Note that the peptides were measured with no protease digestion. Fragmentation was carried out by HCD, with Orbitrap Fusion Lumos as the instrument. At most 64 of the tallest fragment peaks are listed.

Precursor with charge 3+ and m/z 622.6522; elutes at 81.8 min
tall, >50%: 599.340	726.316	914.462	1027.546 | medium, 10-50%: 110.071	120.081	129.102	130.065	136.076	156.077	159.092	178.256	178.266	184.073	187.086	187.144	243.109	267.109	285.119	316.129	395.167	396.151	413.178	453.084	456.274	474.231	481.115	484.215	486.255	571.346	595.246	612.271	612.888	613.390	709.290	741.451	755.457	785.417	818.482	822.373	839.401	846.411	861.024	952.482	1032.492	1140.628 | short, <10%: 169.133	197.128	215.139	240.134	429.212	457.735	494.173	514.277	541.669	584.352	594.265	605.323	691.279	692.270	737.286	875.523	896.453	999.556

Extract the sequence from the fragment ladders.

For precursor m/z 622.6522 and charge 3+: neutral mass 1864.935 Da.

y series (read from the C-terminus; start 19.018, water plus a proton):
y1 156.077: +137.059 = H
y2 285.119: +129.042 = E
y3 413.178: +128.059 = Q
y4 484.215: +71.037 = A
y5 612.271: +128.056 = Q
y6 726.316: +114.045 = N
y7 839.401: +113.085 = L/I
y8 952.482: +113.081 = L/I
From the last y ion to the whole peptide (MH+): 913.46 = a stretch that the mass alone does not identify

From a start of one proton (1.007), the b ions read from the N-terminal end:
b 486.255: +485.248 = a stretch that the mass alone does not identify
b 599.340: +113.085 = L/I
b 785.417: +186.077 = W
b 914.462: +129.045 = E
b 1027.546: +113.084 = L/I
b 1140.628: +113.082 = L/I

That gives [485.248]LWELLNQAQEH; these steps do not settle the rest. Each L may be isoleucine.

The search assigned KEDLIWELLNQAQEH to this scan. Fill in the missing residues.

485.248 = KEDL (calculated 485.249)
The whole peptide comes to 1864.932 Da, against 1864.935 measured.

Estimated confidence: 0.99
Interpreted peaks:
110.071  H immonium
156.077  y1
159.092  W immonium
240.134  b2-H2O
243.109  int(NQ)
267.109  y2-H2O
285.119  y2
316.129  int(WE)
395.167  y3-H2O
396.151  y3-NH3
413.178  y3
429.212  int(IWE)
457.735  b7^2
484.215  y4
486.255  b4
514.277  b8^2
571.346  a5
594.265  y5-H2O
595.246  y5-NH3
599.340  b5
612.271  y5
709.290  y6-NH3
726.316  y6
785.417  b6
822.373  y7-NH3
839.401  y7
896.453  b7-H2O
914.462  b7
952.482  y8
999.556  a8
1027.546  b8
1140.628  b9